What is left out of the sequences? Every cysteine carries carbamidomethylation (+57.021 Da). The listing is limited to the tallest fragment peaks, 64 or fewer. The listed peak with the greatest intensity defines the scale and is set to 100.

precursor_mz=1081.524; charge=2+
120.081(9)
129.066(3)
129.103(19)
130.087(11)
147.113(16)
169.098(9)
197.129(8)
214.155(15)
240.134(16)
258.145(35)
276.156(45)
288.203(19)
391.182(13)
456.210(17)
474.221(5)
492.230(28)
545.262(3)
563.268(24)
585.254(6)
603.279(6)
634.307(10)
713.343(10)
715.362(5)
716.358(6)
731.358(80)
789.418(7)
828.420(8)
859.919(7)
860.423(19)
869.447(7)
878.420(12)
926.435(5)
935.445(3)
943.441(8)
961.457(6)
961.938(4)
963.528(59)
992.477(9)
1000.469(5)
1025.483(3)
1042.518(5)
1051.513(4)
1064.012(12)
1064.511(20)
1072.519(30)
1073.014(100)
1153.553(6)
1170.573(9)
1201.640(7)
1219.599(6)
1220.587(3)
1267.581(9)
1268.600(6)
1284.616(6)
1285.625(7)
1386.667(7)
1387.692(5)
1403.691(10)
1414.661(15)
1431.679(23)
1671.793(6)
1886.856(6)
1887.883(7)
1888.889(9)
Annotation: 147.11 -> y1, 276.16 -> y2, 391.18 -> y3, 492.23 -> y4, 563.27 -> y5, 634.31 -> y6, 731.36 -> y7, 878.42 -> y8, 992.48 -> y9, 1219.60 -> y11, 859.92 -> y15(2+), 828.42 -> b7, 943.44 -> b8, 1042.52 -> b9, 1170.57 -> b10, 1284.62 -> b11, 1431.68 -> b12, 716.36 -> b12(2+), 129.10 -> y1-H2O, 130.09 -> y1-NH3, 258.15 -> y2-H2O, 474.22 -> y4-H2O, 545.26 -> y5-H2O, 713.34 -> y7-H2O, 860.42 -> y8-H2O, 926.44 -> b8-NH3, 1025.48 -> b9-NH3, 1153.55 -> b10-NH3, 1267.58 -> b11-NH3, 1414.66 -> b12-NH3, 935.45 -> b17-NH3(2+), 214.16 -> a2, 1403.69 -> a12, 1072.52 -> parent-H2O(2+), 1073.01 -> parent-NH3(2+), 169.10 -> int PA, 240.13 -> int PAA, 456.21 -> int PAATD, 585.25 -> int PAATDE, 120.08 -> imm(F), 1285.63 -> b11 isotope
Interpretation: QISDVERDVQNFPAATDEK
Match confidence: 0.99
Modifications: none | Monoisotopic mass: 2161.0287 Da | Matched intensity: 75% | Observed mass: 2161.033 Da | Order taken from the database: Q1-D4, V5-R7

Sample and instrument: Species sampled: Homo sapiens. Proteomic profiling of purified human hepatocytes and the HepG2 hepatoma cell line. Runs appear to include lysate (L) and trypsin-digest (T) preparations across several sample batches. Sample conditions: method: Q Exactive, LC-MS/MS. The proteins had been digested by trypsin. The data were collected using HCD fragmentation.